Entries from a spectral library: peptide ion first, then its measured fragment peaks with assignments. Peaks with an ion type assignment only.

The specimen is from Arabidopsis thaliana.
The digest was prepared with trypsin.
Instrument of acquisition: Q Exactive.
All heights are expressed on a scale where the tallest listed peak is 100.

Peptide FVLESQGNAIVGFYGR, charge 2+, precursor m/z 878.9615
moz = 120.082, height = 66, id = imm F
moz = 136.076, height = 12, id = imm Y
moz = 175.120, height = 19, id = y1
moz = 185.166, height = 7, id = internal VL-28
moz = 213.162, height = 8, id = internal VL
moz = 215.140, height = 16, id = internal LE-28
moz = 216.099, height = 8, id = internal SQ
moz = 219.151, height = 88, id = a2
moz = 232.142, height = 20, id = y2
moz = 243.135, height = 31, id = internal LE
moz = 247.145, height = 100, id = b2
moz = 312.157, height = 6, id = internal LES-18
moz = 330.170, height = 7, id = internal LES
moz = 360.230, height = 21, id = b3
moz = 378.181, height = 7, id = y3-17
moz = 395.206, height = 33, id = y3
moz = 489.273, height = 10, id = b4
moz = 542.277, height = 12, id = y4
moz = 599.297, height = 91, id = y5
moz = 698.366, height = 81, id = y6
moz = 811.450, height = 45, id = y7
moz = 882.488, height = 29, id = y8
moz = 946.473, height = 10, id = b9
moz = 996.532, height = 25, id = y9
moz = 1053.554, height = 98, id = y10
moz = 1164.586, height = 12, id = y11-17
moz = 1181.615, height = 41, id = y11
moz = 1251.617, height = 12, id = y12-17
moz = 1268.646, height = 95, id = y12
moz = 1379.672, height = 8, id = y13-18
moz = 1380.672, height = 9, id = y13-17
moz = 1397.690, height = 51, id = y13
moz = 1510.776, height = 32, id = y14
How sure: 99%

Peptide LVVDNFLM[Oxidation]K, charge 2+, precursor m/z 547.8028
moz = 120.082, height = 14, id = imm F
moz = 129.103, height = 10, id = y1-18
moz = 147.114, height = 2, id = y1
moz = 185.166, height = 100, id = a2
moz = 213.161, height = 35, id = b2
moz = 261.128, height = 2, id = internal LM[Oxidation]
moz = 294.151, height = 19, id = y2
moz = 329.148, height = 8, id = internal VDN
moz = 343.238, height = 7, id = y3-64
moz = 377.147, height = 10, id = internal DNF
moz = 407.234, height = 8, id = y3
moz = 490.233, height = 4, id = internal DNFL
moz = 490.307, height = 2, id = y4-64
moz = 554.302, height = 2, id = y4
moz = 668.347, height = 12, id = y5
moz = 719.374, height = 14, id = y6-64
moz = 783.374, height = 20, id = y6
moz = 818.446, height = 45, id = y7-64
moz = 882.444, height = 32, id = y7
moz = 917.510, height = 7, id = y8-64
moz = 981.514, height = 3, id = y8
How sure: 99%

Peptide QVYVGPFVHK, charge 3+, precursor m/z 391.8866
moz = 120.082, height = 18, id = imm F
moz = 129.103, height = 20, id = y1-18
moz = 130.087, height = 21, id = y1-17
moz = 136.076, height = 100, id = imm Y
moz = 147.114, height = 27, id = y1
moz = 200.141, height = 11, id = a2
moz = 210.125, height = 22, id = b2-18
moz = 266.163, height = 28, id = y2-18
moz = 284.173, height = 40, id = y2
moz = 302.151, height = 4, id = internal GPF
moz = 314.185, height = 13, id = y5^2
moz = 342.697, height = 14, id = y6^2
moz = 373.186, height = 27, id = b3-18
moz = 383.241, height = 15, id = y3
moz = 384.204, height = 11, id = internal FVH
moz = 529.280, height = 15, id = b5-18
moz = 530.312, height = 21, id = y4
moz = 627.364, height = 14, id = y5
moz = 684.385, height = 36, id = y6
How sure: 99%

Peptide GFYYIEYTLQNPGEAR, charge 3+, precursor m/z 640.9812
moz = 120.082, height = 85, id = imm F
moz = 136.076, height = 100, id = imm Y
moz = 175.120, height = 28, id = y1
moz = 177.103, height = 30, id = a2
moz = 187.146, height = 8, id = internal TL-28
moz = 205.098, height = 16, id = b2
moz = 215.141, height = 9, id = internal TL
moz = 242.151, height = 8, id = internal LQ
moz = 243.135, height = 6, id = internal IE
moz = 246.157, height = 16, id = y2
moz = 265.142, height = 9, id = y5^2
moz = 299.140, height = 13, id = internal YY-28
moz = 327.135, height = 8, id = internal YY
moz = 368.163, height = 20, id = b3
moz = 432.222, height = 11, id = y4
moz = 512.251, height = 7, id = y5-17
moz = 529.275, height = 67, id = y5
moz = 626.295, height = 10, id = b5-18
moz = 643.320, height = 40, id = y6
moz = 754.350, height = 15, id = y7-17
moz = 771.380, height = 29, id = y7
moz = 884.464, height = 16, id = y8
moz = 985.515, height = 11, id = y9
moz = 1148.565, height = 9, id = y10
How sure: 99%

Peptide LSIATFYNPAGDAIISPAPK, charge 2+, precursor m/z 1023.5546
moz = 120.082, height = 11, id = imm F
moz = 129.103, height = 4, id = y1-18
moz = 147.114, height = 5, id = y1
moz = 173.130, height = 6, id = a2
moz = 201.125, height = 16, id = b2
moz = 226.157, height = 7, id = y2-18
moz = 244.167, height = 39, id = y2
moz = 249.126, height = 5, id = internal TF
moz = 296.198, height = 24, id = b3-18
moz = 314.209, height = 6, id = b3
moz = 315.208, height = 5, id = y3
moz = 341.148, height = 6, id = internal PAGD
moz = 412.255, height = 31, id = y4
moz = 468.284, height = 5, id = b5-18
moz = 499.290, height = 50, id = y5
moz = 525.271, height = 12, id = internal PAGDAI
moz = 612.375, height = 14, id = y6
moz = 796.497, height = 16, id = y8
moz = 968.542, height = 15, id = y10
moz = 1039.584, height = 6, id = y11
moz = 1136.639, height = 100, id = y12
moz = 1250.682, height = 43, id = y13
moz = 1413.741, height = 37, id = y14
moz = 1560.804, height = 17, id = y15
moz = 1661.845, height = 8, id = y16
How sure: 99%

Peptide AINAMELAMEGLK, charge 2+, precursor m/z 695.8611
moz = 129.103, height = 11, id = y1-18
moz = 147.114, height = 11, id = y1
moz = 157.134, height = 70, id = a2
moz = 158.093, height = 17, id = internal NA-28
moz = 185.130, height = 33, id = b2
moz = 186.089, height = 15, id = internal NA
moz = 203.086, height = 5, id = internal AM
moz = 228.136, height = 6, id = internal IN
moz = 261.092, height = 8, id = internal ME
moz = 299.173, height = 39, id = b3
moz = 317.130, height = 10, id = internal NAM
moz = 317.220, height = 19, id = y3
moz = 318.113, height = 3, id = internal MEG
moz = 332.129, height = 4, id = internal AME
moz = 342.215, height = 4, id = a4
moz = 370.211, height = 15, id = b4
moz = 374.177, height = 5, id = internal MEL
moz = 428.254, height = 5, id = y4-18
moz = 446.265, height = 17, id = y4
moz = 577.305, height = 20, id = y5
moz = 613.269, height = 6, id = b6-17
moz = 630.295, height = 7, id = b6
moz = 648.344, height = 28, id = y6
moz = 872.467, height = 13, id = y8-18
moz = 890.478, height = 100, id = y8
moz = 1021.512, height = 41, id = y9
moz = 1092.541, height = 15, id = y10
moz = 1189.561, height = 5, id = y11-17
moz = 1206.593, height = 24, id = y11
How sure: 99%